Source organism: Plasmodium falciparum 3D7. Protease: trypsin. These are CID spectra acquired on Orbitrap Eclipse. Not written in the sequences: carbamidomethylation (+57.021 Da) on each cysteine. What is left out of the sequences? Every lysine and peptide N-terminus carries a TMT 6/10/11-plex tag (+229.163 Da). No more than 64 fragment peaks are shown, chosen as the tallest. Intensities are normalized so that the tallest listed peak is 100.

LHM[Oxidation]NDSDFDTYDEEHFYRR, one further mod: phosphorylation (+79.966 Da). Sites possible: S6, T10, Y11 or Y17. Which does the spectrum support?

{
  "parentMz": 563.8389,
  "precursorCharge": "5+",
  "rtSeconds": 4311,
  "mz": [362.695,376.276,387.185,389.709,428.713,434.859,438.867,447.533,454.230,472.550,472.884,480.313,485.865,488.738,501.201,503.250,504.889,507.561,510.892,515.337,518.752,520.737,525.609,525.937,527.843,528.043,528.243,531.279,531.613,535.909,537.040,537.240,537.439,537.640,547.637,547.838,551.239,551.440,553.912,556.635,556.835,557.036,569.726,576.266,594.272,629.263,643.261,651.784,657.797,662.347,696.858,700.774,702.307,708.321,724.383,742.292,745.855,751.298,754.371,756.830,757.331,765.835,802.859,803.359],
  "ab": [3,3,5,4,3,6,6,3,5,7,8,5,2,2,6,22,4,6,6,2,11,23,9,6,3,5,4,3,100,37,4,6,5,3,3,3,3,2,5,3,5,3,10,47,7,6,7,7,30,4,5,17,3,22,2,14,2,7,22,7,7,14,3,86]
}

The peptide is LHM[Oxidation]NDS[Phospho]DFDTYDEEHFYRR; the site is S6. ion(s): b9^2+ at 700.774, y10^2+ at 708.321 and y11^2+ at 765.835 | fits: S6 | does not fit: T10. The signal assigned to y9^2+ at 657.797, b9^2+ at 700.774 and y10^2+ at 708.321 is compatible with S6 and not with Y11. A modification at S6 accounts for y8^2+ at 576.266, y9^2+ at 657.797 and y10^2+ at 708.321, whereas one at Y17 does not.

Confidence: 99%
Annotated peaks: 576.266 [y8^2+]; 657.797 [y9^2+]; 520.737 [b7-H3PO4^2+]; 708.321 [y10^2+]; 700.774 [b9^2+]; 742.292 [b10-H2O^2+]; 765.835 [y11^2+]; 518.752 [y7^2+]; 569.726 [b7^2+]; 472.884 [y10^3+ isotope]; 594.272 [b8-H3PO4^2+]; 472.550 [y10^3+]; 757.331 [y11-H2O^2+ isotope]; 643.261 [b8^2+]; 751.298 [b10^2+]; 651.784 [b9-H3PO4^2+]; 756.830 [y11-H2O^2+]; 510.892 [y11^3+]; 438.867 [y9^3+]; 480.313 [b2]; 454.230 [y6^2+]; 389.709 [y5^2+]; 428.713 [b5^2+]; 702.307 [b10-H3PO4^2+]